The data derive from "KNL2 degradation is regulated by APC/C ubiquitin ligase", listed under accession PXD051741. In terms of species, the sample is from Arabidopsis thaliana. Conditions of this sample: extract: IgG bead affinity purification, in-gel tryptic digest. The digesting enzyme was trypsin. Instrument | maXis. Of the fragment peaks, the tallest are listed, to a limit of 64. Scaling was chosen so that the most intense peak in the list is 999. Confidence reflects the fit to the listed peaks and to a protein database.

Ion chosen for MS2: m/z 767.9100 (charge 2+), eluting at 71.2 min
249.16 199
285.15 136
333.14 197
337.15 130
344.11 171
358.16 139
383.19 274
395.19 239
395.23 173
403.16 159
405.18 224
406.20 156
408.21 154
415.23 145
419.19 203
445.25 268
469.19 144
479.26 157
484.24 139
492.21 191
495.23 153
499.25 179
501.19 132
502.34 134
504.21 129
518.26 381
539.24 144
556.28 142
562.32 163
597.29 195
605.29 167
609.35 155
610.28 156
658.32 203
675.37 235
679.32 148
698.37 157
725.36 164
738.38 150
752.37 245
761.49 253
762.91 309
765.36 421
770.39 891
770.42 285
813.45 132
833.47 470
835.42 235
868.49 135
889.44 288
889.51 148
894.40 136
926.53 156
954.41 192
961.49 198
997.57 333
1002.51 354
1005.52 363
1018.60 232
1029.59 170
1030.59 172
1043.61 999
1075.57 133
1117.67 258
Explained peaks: y7 (833.47) | y9 (1043.61) | b5 (492.21) | b4-18 (403.16)
Putative IDs:
1. DSFAAPLPFSEILK: possible